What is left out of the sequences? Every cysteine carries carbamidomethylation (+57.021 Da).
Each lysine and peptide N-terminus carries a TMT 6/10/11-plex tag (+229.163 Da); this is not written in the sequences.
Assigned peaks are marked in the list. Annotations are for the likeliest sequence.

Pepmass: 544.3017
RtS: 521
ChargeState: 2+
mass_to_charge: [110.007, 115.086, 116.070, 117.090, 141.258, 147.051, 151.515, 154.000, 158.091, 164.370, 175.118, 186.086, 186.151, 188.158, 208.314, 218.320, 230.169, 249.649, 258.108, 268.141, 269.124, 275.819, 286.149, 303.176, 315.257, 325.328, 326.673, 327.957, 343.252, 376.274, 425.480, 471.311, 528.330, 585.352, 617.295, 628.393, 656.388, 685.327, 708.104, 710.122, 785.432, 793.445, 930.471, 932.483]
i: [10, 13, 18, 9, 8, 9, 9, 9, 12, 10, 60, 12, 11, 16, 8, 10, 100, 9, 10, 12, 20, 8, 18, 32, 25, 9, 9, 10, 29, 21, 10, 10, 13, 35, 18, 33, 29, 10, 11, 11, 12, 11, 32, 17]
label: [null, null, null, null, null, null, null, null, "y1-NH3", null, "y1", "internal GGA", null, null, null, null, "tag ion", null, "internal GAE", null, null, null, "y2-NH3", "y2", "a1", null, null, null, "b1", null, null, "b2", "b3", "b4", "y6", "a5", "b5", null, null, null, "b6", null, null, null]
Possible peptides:
* LQGGAEQR, secure
Formula: C42[13C]4H79N14[15N]O15
Backbone bonds with an ion: 7 of 7
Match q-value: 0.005
Observed mass: 1086.589 Da
Residues whose order the peaks leave open: none

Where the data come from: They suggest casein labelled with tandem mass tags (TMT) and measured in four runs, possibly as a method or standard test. Peptides were produced with trypsin as the protease. Fragmentation by HCD.